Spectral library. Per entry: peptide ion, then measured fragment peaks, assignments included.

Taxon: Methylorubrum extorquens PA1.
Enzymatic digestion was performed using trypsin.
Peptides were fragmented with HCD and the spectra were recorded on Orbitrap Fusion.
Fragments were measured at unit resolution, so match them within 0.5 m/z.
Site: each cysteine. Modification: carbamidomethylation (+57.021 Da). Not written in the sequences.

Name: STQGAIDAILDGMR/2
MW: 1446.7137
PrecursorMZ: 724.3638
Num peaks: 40
171.0 42 b2-H2O
176.3 19
189.0 27 b2
239.1 21
254.3 16
317.3 22 b3
325.3 21
338.2 12
363.2 63 y3
410.2 19
427.3 28 b5-H2O
445.3 20 b5
466.6 15
478.2 21 y4
485.2 13
517.3 21
531.8 22
539.4 18
581.7 13
582.4 18
591.5 56 y5
592.4 12 y5 isotope
612.6 13
621.4 73
663.0 19
673.7 18
684.7 17
704.6 24 y6
706.7 27
742.5 23
775.6 23 y7
777.8 14
890.6 100 y8
1003.6 30 y9
1004.7 12 y9 isotope
1010.1 14
1040.8 13
1051.0 15
1106.2 21
1131.8 30 y11
Estimated confidence: 99%

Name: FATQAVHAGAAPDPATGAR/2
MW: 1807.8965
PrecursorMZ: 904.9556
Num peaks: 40
484.3 5
517.4 6
519.4 11 b5
559.4 6
572.5 100 y6
573.3 16 y6 isotope
596.4 15 y13 2+
602.7 16
618.5 9 b6
620.4 4
645.9 10 y14 2+
661.4 4
672.7 5
681.5 6 y15 2+
727.6 7 a7
737.5 5 b7-H2O
755.5 23 b7
756.5 5 b7 isotope
758.5 5
784.7 22 y8
796.2 10 y17 2+
799.7 6
807.6 13
826.6 16 b8
855.5 15 y9
883.4 6
896.2 16 prec-H2O 2+
926.7 9 y10
931.6 10
932.5 10
954.6 7 b10
983.7 24 y11
984.5 8 y11 isotope
1025.7 21 b11
1054.7 26 y12
1191.8 23 y13
1192.7 13 y13 isotope
1237.7 50 b13
1238.7 11 b13 isotope
1290.8 10 y14
Estimated confidence: 99%

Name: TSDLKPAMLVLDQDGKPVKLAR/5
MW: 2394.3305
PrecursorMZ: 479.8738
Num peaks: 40
129.1 49
161.0 18 a2
175.2 23 y1
185.1 35
186.1 15
187.2 12
189.1 16 b2
201.2 32
213.2 12
229.1 22 y2-NH3
286.1 12 b3-H2O
342.1 31
359.2 44 y3
365.5 31
380.3 12
398.1 12
411.0 12
413.3 14
435.0 26 y8 2+
487.4 21 y4
492.5 42 y9 2+
523.3 16
526.3 12
538.5 14
547.9 76
548.7 18
556.6 34 y10 2+
603.5 12
605.4 12
614.1 100 y11 2+
656.4 12
661.8 27
670.7 87 y12 2+
683.6 88 y6
684.6 32 y6 isotope
713.3 13 b7
720.3 28 y13 2+
731.5 14
868.6 19 y8
957.7 12 b9
Estimated confidence: 99%